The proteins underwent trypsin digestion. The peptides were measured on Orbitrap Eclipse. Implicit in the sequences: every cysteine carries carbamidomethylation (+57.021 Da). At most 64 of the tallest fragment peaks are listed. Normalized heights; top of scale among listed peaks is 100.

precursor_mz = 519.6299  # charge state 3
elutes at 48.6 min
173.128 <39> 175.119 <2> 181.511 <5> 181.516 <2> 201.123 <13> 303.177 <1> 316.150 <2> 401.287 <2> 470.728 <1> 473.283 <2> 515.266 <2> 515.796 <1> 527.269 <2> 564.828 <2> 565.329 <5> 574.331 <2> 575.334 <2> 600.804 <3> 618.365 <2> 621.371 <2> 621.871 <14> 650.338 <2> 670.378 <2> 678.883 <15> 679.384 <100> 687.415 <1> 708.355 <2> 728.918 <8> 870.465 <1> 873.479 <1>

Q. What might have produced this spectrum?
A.
- TVDLVRGELTGLQR (prob. 99%)

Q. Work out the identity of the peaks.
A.
173.128: a2+
175.119: y1+
201.123: b2+
303.177: y2+
316.150: b3+
473.283: y4+
564.828: y10++
574.331: y5+
621.371: y11++
678.883: y12++
687.415: y6+
870.465: b8+
873.479: y8+

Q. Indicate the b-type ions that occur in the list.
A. b2, b3 and b8.

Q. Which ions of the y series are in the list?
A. y1, y2, y4, y5, y6, y8, y10, y11 and y12.